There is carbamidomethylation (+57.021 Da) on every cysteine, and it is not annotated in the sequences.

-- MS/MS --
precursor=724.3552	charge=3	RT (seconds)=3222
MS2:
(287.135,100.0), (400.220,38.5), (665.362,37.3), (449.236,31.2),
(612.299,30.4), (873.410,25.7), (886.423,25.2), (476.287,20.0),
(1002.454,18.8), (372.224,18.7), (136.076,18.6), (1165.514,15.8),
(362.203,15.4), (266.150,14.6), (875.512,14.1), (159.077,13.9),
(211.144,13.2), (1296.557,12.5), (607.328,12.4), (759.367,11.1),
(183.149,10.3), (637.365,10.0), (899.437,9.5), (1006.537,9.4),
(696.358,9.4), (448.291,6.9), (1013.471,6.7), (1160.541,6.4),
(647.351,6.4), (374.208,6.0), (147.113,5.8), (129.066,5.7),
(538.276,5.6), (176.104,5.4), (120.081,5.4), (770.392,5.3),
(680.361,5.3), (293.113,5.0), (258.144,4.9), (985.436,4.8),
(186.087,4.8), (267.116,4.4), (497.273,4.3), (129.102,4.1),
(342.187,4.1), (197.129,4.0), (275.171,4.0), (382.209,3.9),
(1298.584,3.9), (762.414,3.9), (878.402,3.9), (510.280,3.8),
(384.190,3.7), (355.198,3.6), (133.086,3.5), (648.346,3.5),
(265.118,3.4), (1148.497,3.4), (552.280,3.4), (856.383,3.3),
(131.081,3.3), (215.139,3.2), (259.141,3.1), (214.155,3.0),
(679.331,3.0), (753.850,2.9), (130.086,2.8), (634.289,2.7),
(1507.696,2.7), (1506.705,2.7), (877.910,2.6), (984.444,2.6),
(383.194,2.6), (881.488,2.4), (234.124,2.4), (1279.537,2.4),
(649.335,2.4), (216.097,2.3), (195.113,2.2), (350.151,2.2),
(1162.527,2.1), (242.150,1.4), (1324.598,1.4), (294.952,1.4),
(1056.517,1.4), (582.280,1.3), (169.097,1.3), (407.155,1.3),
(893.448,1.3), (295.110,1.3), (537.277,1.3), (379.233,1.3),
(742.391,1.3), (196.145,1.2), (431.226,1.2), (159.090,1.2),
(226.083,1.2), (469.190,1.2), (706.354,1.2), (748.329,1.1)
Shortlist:
* TGQIPPAPIMYENFYSSQK - 0.99
Modifications: none; Molecular formula: C99H147N23O30S; Precursor error: +1.5 ppm; Bond coverage: 16 of 18; From protein: Proline-serine-threonine phosphatase-interacting protein 2 (PSTPIP2, Q9H939); Organism: Homo sapiens; Order not shown by the fragments: T1-G2, P6-A7
Identified fragments: 120.081 imm. F, 129.102 y1-H2O, 130.086 y1-NH3, 131.081 a2, 136.076 imm. Y, 147.113 y1, 159.077 b2, 169.097 int. PA, 183.149 int. IP-CO, 186.087 int. GQ, 195.113 int. PP, 211.144 int. IP, 214.155 int. QI-CO, 216.097 int. SQ, 242.150 int. QI, 258.144 y2-NH3, 259.141 a3, 265.118 int. YE-CO, 266.150 int. PPA, 267.116 int. MY-CO, 275.171 y2, 287.135 b3, 293.113 int. YE, 295.110 int. MY, 342.187 int. PIM, 362.203 y3, 372.224 a4, 379.233 int. IPPA, 382.209 b4-H2O, 383.194 b4-NH3, 400.220 b4, 407.155 int. YEN, 431.226 y4-H2O, 449.236 y4, 476.287 int. PPAPI, 497.273 b5, 607.328 int. PPAPIM, 612.299 y5, 634.289 int. PIMYE, 637.365 a7, 647.351 b7-H2O, 665.362 b7, 748.329 int. PIMYEN, 753.850 y12++, 759.367 y6, 762.414 b8, 856.383 y7-NH3, 873.410 y7, 877.910 y15-NH3++, 886.423 y15++, 984.444 y8-H2O, 1002.454 y8, 1006.537 b10, 1148.497 y9-NH3, 1165.514 y9, 1279.537 y10-NH3, 1296.557 y10, 1506.705 y12, 1507.696 y12 isotope

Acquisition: Species sampled: Homo sapiens. Peptides were generated by digestion with trypsin. Acquired with HCD fragmentation.